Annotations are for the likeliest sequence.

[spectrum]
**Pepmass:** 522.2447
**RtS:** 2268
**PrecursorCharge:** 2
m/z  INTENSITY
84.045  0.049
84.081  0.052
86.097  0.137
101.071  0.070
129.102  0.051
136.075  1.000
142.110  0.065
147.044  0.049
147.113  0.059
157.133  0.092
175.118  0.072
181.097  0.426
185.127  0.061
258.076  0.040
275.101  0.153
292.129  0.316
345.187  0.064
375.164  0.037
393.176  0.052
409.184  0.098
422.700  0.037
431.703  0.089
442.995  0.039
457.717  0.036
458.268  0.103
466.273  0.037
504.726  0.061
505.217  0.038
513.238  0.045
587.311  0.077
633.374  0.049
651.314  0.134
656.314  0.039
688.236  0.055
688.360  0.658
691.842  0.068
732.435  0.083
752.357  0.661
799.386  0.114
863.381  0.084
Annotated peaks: y1 at 175.118, y3 at 409.184, y5 at 651.314, y6 at 752.357, b2 at 292.129, b3 at 393.176, y3-CH4SO at 345.187, y4-CH4SO at 458.268, y5-CH4SO at 587.311, y6-CH4SO at 688.360, y7-NH3 at 863.381, y7-H2O^2+ at 431.703, b2-NH3 at 275.101, b3-H2O at 375.164, prec-H2O^2+ at 513.238, Imm-E-H2O at 84.045, Imm-L/I at 86.097, Imm-Q at 101.071, Imm-Y at 136.075
Peptide candidates:
1. YQTELSM[Oxidation]R - strong, 95%
Modifications: oxidation on M7
Elemental formula: C43H70N12O16S
Share of listed intensity explained: 72%
Observed mass: 1042.475 Da

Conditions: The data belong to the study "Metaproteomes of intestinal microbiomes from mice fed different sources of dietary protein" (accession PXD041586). Recorded for this sample: strain: C57BL/6J; material: feces; treatment: 20% casein protein diet. Cleaved with trypsin. The peptide ions were fragmented by HCD; the mass spectrometer was Q Exactive HF.